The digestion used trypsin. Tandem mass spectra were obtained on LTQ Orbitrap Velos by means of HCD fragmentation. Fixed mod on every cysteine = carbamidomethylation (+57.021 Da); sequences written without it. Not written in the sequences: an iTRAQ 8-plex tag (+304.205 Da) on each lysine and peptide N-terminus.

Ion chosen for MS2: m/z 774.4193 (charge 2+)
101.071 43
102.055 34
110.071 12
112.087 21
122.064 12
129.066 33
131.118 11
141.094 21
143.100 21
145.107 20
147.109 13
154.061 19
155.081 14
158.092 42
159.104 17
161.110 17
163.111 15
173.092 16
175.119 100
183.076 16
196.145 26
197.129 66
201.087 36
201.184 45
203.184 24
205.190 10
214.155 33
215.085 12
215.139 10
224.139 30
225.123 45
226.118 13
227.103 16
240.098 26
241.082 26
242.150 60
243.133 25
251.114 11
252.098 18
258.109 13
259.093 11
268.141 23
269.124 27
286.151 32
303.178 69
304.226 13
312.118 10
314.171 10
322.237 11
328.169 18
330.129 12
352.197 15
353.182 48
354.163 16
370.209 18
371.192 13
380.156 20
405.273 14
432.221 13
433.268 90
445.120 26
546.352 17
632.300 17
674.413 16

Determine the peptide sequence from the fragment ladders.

Precursor m/z 774.4193, charge 2+, neutral mass 1546.824 Da.

y ladder (C-terminus first), start = water + proton (19.018):
y1 175.119: +156.101 = R
y2 303.178: +128.059 = Q
y3 432.221: +129.043 = E
y5 632.300: +200.079 = a gap that may be A + E (this step gives no order)
Between the last y ion and the whole peptide (MH+): 915.53 = an unread stretch

b fragments, read from the N-terminus, starting with one proton (1.007):
b1 433.268: +432.261 = Q with the terminal +304.21
b2 546.352: +113.084 = L/I
b3 674.413: +128.061 = Q

From b 674.413, y 632.300 and the neutral mass: 242.13 = a gap that may be E + L/I (this step gives no order)

The steps fix QLQ[gap 242.13][gap 200.079]EQR, where a mass stands for residues that they leave open. Leu and Ile weigh the same, so both are written L.

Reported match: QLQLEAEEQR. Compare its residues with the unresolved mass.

Gap 242.13 -> LE (242.127)
Gap 200.079 -> AE (200.080)
Whole peptide: calculated 1546.826 Da, measured 1546.824.

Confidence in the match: 99%
Identified fragments: immonium Q 101.071, immonium E 102.055, immonium R-NH3 112.087, y1-NH3+ 158.092, y1+ 175.119, y2-NH3+ 286.151, y2+ 303.178, internal EAE-H2O 312.118, internal LEA 314.171, internal EAE 330.129, internal QLE-H2O 353.182, internal QLE 371.192, a1+ 405.273, y3+ 432.221, b1+ 433.268, b2+ 546.352, y5+ 632.300, b3+ 674.413